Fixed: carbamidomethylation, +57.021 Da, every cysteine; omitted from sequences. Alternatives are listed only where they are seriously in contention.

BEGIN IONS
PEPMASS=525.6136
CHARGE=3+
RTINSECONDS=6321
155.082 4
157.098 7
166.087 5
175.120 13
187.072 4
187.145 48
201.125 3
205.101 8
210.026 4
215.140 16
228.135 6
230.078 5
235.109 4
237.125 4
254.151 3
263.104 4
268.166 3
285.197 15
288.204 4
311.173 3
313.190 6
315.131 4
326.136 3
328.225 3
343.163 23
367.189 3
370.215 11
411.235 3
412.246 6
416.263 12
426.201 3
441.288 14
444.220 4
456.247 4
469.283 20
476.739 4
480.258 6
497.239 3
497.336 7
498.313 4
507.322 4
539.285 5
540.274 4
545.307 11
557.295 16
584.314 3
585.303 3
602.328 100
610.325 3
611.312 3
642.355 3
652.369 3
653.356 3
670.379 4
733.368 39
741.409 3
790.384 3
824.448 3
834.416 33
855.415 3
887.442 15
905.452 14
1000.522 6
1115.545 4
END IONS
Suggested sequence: TLLNDLATMGEQLR, probability 0.99
PTMs: none | Molecular formula: C66H115N19O23S | Monoisotopic mass: 1573.8134 Da | Mass error: +3.5 ppm | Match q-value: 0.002 | Species: Homo sapiens
Annotation:
175.120	y1+
187.072	int. GE
187.145	a2+
215.140	b2+
228.135	int. LN
230.078	int. ND
288.204	y2+
315.131	int. GEQ
328.225	b3+
343.163	int. LND
367.189	y6++
416.263	y3+
456.247	int. LLND
539.285	b5-H2O+
545.307	y4+
557.295	b5+
584.314	y5-H2O+
585.303	y5-NH3+
602.328	y5+
652.369	b6-H2O+
653.356	b6-NH3+
670.379	b6+
733.368	y6+
824.448	b8-H2O+
834.416	y7+
887.442	y8-H2O+
905.452	y8+
1000.522	y9-H2O+

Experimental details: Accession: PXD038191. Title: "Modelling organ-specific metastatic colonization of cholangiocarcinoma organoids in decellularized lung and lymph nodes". In terms of species, the sample is from Homo sapiens. Decellularized scaffolds homogenized, reduced, alkylated, PNGase F and trypsin digested, C18 stage-tip desalted; nanoLC 90 min gradient, Orbitrap Fusion Lumos, HCD data-dependent acquisition, label-free. Experimental condition: material: decellularized lung tissue. Protease used: trypsin. The instrument in this experiment was Orbitrap Fusion Lumos; ions were fragmented by HCD.